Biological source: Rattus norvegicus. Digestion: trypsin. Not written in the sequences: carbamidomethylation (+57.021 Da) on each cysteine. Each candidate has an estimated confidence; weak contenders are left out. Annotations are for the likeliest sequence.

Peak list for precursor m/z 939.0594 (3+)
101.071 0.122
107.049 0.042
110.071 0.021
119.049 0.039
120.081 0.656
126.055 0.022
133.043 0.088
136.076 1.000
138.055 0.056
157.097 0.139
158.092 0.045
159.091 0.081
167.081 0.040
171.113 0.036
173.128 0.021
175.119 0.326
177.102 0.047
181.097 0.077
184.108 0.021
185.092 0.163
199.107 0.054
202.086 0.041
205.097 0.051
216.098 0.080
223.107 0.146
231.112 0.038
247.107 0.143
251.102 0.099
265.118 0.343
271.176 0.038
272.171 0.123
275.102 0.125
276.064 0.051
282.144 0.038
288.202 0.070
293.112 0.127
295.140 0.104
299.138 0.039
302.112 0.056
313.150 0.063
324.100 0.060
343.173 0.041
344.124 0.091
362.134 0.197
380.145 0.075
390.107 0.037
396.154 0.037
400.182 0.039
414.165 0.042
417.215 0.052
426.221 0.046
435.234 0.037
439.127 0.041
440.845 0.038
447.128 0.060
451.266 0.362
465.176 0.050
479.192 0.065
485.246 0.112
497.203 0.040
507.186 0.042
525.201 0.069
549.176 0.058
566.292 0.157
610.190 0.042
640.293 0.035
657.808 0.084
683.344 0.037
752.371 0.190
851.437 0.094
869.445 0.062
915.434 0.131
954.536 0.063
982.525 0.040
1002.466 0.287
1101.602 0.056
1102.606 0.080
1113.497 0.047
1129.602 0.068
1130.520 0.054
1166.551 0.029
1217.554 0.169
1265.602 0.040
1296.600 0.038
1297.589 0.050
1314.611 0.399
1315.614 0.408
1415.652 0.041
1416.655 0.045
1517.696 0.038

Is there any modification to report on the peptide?
No reportable modification.

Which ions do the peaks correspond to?
101.071  imm. Q
120.081  imm. F
133.043  imm. C(cam)
136.076  imm. Y
157.097  PS-CO internal
158.092  y1-NH3
159.091  imm. W
167.081  PS-H2O internal
171.113  TP-CO internal
175.119  y1
177.102  GF-CO internal
181.097  TP-H2O internal
185.092  PS internal
199.107  TP internal
205.097  GF internal
216.098  SQ internal
223.107  YS-CO internal
251.102  YS internal
265.118  a2
271.176  y2-NH3
275.102  b2-H2O
276.064  CD internal
288.202  y2
293.112  b2
295.140  PSQ-H2O internal
302.112  WD internal
313.150  PSQ internal
324.100  YC internal
362.134  b3-H2O
380.145  b3
390.107  CDN internal
396.154  YSY-H2O internal
400.182  PSQS internal
414.165  YSY internal
439.127  YCD internal
447.128  CDNG internal
451.266  y3
465.176  YWD internal
525.201  b4-H2O
566.292  y4
657.808  y10(2+)
752.371  y5
915.434  y6
1002.466  y7
1113.497  y8-NH3
1130.520  y8
1217.554  y9
1296.600  y10-H2O
1297.589  y10-NH3
1314.611  y10
1315.614  y10 13C
1415.652  y11
1416.655  y11 13C

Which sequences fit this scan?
{"EYSYYCDNGFTTPSQSYWDYLR": "very high, 99%"}

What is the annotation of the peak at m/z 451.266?
The ion y3 gives the peak at m/z 451.266; it corresponds to the last 3 residues (YLR), charge 1+.